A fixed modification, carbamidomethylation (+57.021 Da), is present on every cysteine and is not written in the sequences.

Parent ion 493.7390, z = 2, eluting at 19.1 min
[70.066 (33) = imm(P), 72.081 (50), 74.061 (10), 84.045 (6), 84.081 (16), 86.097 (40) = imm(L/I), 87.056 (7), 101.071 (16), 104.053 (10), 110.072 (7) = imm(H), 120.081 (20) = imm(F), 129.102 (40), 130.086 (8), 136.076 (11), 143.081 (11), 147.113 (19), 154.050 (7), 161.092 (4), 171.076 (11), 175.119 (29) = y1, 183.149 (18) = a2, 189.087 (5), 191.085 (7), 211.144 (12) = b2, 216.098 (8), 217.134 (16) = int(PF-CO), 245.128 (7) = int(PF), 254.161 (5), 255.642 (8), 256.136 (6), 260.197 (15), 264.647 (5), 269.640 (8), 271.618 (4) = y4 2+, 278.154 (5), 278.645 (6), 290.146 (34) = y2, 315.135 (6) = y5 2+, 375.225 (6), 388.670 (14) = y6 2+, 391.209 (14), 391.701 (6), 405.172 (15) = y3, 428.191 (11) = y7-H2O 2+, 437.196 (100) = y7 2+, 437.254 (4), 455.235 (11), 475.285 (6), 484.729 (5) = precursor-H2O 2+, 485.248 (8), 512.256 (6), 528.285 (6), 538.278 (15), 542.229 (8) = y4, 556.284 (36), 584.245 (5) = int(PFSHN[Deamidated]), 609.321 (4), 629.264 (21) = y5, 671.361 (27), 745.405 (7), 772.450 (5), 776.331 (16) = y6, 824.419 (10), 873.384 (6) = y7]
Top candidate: LPFSHN[Deamidated]DR - near certain, 99%
Modified residues: deamidation on N6 | Chemical formula: C43H63N13O14 | Calculated mass: 985.4617 Da | Share of listed intensity explained: 47% | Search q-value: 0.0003 | Precursor neutral mass: 985.463 Da | Order taken from the database: none

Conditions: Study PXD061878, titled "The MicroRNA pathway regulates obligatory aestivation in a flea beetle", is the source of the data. Sample origin: Psylliodes chrysocephalus. The study asks whether the microRNA pathway regulates obligatory summer dormancy (aestivation) in the cabbage stem flea beetle. Female adults fed dsRNA against Dicer-1 and Drosha, or control dsRNA against GFP, were sampled before aestivation (5 days) and during aestivation (15 days), with controls also at 30 days. Whole-body proteomes were compared by label-free quantification. Sample conditions: material: whole body, adult females (pool of 4). Proteolysis was carried out with trypsin. Spectra from Q Exactive, fragmentation method HCD.